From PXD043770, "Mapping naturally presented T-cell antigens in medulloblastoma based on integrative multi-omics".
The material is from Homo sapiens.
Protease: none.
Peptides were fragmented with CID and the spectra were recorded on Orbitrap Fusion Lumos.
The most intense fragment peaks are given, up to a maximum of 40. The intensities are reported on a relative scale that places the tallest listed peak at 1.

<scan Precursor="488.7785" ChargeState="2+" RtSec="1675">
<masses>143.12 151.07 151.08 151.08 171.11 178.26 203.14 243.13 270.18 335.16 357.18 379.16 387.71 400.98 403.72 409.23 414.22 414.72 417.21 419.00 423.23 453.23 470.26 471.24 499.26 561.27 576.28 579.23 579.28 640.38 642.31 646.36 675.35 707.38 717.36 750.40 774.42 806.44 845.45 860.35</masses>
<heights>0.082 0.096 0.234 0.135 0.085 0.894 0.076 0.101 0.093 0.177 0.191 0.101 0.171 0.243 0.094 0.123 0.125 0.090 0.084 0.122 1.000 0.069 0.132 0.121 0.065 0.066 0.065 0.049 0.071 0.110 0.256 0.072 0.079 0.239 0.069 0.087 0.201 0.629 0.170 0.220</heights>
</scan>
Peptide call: AVVKTM(+15.99)QAL (firm)
Modified residues: oxidation on M6
Precursor error: +0.1 ppm
Cleavages seen: 6 of 8
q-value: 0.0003
Protein's organism: Homo sapiens
Precursor neutral mass: 975.542 Da
Order not shown by the fragments: A1-V2, T5-M6
Explained peaks: 143.12 a2, 171.11 b2, 203.14 y2, 270.18 b3, 387.71 b7^2, 403.72 y7^2, 414.22 b8-H2O^2, 414.72 b8-NH3^2, 423.23 b8^2, 561.27 y5-H2O, 579.28 y5, 646.36 b6, 707.38 y6, 774.42 b7, 806.44 y7, 845.45 b8